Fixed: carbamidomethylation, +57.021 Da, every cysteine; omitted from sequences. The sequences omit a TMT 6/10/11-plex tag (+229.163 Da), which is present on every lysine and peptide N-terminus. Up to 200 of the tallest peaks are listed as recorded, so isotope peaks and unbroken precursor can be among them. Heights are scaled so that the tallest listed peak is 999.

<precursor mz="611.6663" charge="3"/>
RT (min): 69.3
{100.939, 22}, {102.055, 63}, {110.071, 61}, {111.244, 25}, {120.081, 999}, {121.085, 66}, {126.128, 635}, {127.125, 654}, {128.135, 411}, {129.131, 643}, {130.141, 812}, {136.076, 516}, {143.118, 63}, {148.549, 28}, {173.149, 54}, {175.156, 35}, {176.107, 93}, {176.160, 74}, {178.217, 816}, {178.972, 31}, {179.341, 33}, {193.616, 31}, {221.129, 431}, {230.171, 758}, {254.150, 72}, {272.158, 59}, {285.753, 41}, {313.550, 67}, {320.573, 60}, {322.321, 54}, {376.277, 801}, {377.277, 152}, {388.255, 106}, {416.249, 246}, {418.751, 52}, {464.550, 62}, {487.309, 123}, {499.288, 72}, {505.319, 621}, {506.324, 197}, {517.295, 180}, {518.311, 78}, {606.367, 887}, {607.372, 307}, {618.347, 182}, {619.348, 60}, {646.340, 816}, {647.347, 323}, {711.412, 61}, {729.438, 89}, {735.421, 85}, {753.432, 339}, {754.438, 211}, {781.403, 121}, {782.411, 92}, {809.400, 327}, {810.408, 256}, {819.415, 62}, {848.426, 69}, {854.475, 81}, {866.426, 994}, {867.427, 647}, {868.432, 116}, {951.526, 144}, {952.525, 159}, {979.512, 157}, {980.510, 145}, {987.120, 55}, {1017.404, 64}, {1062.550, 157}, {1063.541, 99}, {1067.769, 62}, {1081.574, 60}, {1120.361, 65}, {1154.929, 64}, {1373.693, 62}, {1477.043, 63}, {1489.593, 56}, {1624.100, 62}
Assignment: WTEYGLTFTEK
Posterior probability: 0.99
PTMs: only the fixed ones | Molecular formula: C81[13C]8H131N15[15N]2O24 | Theoretical neutral mass: 1831.9762 Da | Matched intensity: 80% | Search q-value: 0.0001 | Protein match: Non-selective voltage-gated ion channel VDAC1 (Vdac1, Q60932) | Position in protein: 77-87 | Species: Mus musculus | Neutral mass: 1831.977 Da | Residues whose order the peaks leave open: none
Peak annotations:
* 120.081 = immonium F
* 866.426 = b5
* 606.367 = y3
* 646.340 = b3
* 130.141 = tag reporter
* 376.277 = y1
* 230.171 = intact tag
* 127.125 = tag reporter
* 867.427 = b5 isotope
* 129.131 = tag reporter
* 126.128 = tag reporter
* 505.319 = y2
* 136.076 = immonium Y
* 128.135 = tag reporter
* 753.432 = y4
* 809.400 = b4
* 647.347 = b3 isotope
* 607.372 = y3 isotope
* 810.408 = b4 isotope
* 416.249 = b1
* 754.438 = y4 isotope
* 506.324 = y2 isotope
* 618.347 = a3
* 517.295 = b2
* 1062.550 = b7-H2O
* 979.512 = b6
* 377.277 = y1 isotope
* 980.510 = b6 isotope
* 487.309 = y2-H2O
* 868.432 = b5 2nd isotope
* 388.255 = a1
* 735.421 = y4-H2O
* 854.475 = y5
* 254.150 = GLT-H2O internal
* 499.288 = b2-H2O
* 848.426 = b5-H2O
* 121.085 = immonium F isotope
* 102.055 = immonium E
* 619.348 = a3 isotope
* 272.158 = GLT internal

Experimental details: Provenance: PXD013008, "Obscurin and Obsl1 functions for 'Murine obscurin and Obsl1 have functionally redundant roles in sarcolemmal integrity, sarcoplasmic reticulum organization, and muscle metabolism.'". Species of origin: Mus musculus. Experimental condition: run type: fraction series; material: tibialis anterior muscle. The proteins underwent trypsin digestion. Fragmentation by HCD; spectra measured on LTQ Orbitrap Elite.